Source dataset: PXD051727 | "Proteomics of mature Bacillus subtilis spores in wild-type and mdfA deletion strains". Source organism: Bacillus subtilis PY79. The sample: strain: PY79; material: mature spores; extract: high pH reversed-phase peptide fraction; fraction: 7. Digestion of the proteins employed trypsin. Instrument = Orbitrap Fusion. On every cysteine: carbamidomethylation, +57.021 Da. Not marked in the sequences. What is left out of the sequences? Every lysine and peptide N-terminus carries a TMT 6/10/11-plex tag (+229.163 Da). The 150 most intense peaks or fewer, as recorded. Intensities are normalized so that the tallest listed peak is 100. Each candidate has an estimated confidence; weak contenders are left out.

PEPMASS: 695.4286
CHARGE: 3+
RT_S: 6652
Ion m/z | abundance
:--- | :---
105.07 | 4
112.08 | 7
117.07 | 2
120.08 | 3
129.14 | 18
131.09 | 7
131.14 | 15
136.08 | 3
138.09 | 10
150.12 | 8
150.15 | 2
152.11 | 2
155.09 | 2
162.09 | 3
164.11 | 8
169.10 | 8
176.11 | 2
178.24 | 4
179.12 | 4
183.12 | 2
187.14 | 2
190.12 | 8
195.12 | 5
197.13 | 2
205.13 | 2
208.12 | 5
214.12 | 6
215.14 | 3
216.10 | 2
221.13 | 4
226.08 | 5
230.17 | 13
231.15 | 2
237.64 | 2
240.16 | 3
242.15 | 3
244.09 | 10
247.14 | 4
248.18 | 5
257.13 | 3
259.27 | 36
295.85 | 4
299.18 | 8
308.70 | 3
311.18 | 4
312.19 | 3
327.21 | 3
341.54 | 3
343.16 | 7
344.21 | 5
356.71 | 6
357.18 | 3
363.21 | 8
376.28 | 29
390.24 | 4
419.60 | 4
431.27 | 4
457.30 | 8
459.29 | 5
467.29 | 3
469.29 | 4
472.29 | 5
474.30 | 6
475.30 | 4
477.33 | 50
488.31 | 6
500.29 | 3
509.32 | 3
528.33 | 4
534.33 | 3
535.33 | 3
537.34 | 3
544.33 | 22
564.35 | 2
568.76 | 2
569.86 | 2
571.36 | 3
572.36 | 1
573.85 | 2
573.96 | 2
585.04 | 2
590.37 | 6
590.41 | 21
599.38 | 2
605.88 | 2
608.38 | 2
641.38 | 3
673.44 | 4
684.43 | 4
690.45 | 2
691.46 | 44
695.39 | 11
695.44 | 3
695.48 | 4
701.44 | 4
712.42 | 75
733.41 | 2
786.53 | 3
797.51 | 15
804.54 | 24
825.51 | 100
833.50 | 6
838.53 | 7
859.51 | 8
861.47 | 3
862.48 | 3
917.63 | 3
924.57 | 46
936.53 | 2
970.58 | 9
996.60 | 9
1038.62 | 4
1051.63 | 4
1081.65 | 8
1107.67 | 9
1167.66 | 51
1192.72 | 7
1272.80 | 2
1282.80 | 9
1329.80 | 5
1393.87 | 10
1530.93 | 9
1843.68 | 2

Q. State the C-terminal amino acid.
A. Lysine, written K.

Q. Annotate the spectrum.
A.
* 376.28 = y1
* 477.33 = y2
* 590.41 = y3
* 691.46 = y4
* 804.54 = y5
* 917.63 = y6
* 344.21 = b1
* 457.30 = b2
* 544.33 = b3
* 641.38 = b4
* 712.42 = b5
* 825.51 = b6
* 924.57 = b7
* 1038.62 = b8
* 1167.66 = b9
* 673.44 = y4-H2O
* 786.53 = y5-H2O
* 684.43 = a5
* 797.51 = a6
* 169.10 = internal-PA
* 187.14 = internal-IT-CO
* 197.13 = internal-IT-H2O
* 214.12 = internal-VN
* 215.14 = internal-IT
* 216.10 = internal-NE-CO
* 226.08 = internal-NE-H2O
* 244.09 = internal-NE
* 327.21 = internal-IVN
* 343.16 = internal-VNE
* 357.18 = internal-NEL
* 230.17 = tag ion
* 129.14 = reporter ion
* 131.14 = reporter ion

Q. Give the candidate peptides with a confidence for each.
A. NISPAIVNELITLTK - 0.99

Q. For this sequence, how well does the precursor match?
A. m/z (calc) = 695.4292; error = -0.9 ppm.